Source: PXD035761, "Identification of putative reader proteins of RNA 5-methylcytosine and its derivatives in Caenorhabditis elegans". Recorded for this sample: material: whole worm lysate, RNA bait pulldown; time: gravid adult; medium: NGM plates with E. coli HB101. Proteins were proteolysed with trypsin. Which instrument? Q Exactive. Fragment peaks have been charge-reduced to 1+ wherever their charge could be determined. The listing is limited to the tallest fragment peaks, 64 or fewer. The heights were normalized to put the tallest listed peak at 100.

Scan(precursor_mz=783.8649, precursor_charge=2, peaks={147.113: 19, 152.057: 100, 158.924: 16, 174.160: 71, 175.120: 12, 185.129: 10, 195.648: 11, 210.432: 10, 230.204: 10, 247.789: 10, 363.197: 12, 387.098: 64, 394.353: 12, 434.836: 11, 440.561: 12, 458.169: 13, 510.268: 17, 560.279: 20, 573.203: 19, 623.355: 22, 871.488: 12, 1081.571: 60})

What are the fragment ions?
  175.120 y1 +R
  363.197 y3 +TS
  510.268 y4 +F
  623.355 y5 +L
  1081.571 y10
  387.098 b3 +[Gln->pyro-Glu]-QC[Carbamidomethyl]D
  573.203 b5 +VS

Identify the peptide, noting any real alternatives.
[Gln->pyro-Glu]-QC[Carbamidomethyl]DVSGSQVLFTSR (secure)

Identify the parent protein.
NudC domain-containing protein 1 (C44E4.5, A6PVA1), residues 394 to 407.

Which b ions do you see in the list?
b3 and b5.

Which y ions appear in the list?
y1, y3, y4, y5 and y10.

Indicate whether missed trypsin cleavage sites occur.
The peptide contains none.